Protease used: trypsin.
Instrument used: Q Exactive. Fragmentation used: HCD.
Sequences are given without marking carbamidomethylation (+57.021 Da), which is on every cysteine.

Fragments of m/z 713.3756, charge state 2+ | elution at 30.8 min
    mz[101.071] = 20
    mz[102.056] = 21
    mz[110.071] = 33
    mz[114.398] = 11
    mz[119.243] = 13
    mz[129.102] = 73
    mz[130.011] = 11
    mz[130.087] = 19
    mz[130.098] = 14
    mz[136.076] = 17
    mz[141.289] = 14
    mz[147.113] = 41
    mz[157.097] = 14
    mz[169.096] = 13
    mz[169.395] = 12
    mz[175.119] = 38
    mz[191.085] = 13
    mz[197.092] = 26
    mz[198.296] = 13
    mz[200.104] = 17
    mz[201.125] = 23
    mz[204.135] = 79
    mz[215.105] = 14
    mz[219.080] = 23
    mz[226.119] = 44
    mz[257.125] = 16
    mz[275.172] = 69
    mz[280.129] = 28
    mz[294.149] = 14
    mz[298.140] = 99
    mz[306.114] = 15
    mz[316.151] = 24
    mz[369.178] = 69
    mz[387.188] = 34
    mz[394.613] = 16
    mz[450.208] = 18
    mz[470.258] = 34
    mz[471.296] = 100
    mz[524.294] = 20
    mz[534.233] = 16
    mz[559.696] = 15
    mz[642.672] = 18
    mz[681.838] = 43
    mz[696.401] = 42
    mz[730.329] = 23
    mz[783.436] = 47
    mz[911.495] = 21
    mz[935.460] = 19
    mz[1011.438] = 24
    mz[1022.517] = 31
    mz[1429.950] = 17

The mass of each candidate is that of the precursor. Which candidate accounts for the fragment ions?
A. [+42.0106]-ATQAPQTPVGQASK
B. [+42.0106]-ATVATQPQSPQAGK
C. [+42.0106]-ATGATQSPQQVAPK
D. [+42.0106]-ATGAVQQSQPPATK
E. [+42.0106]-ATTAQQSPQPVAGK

E fits best.

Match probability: 99%
Fragment matches: 147.113 (y1), 204.135 (y2), 275.172 (y3), 471.296 (y5), 696.401 (y7), 783.436 (y8), 911.495 (y9), 215.105 (b2), 316.151 (b3), 387.188 (b4), 730.329 (b7), 129.102 (y1-H2O), 130.087 (y1-NH3), 1022.517 (y10-NH3), 197.092 (b2-H2O), 298.140 (b3-H2O), 369.178 (b4-H2O), 200.104 (internal-AQ), 226.119 (internal-PQ), 257.125 (internal-QQ), 101.071 (immonium Q)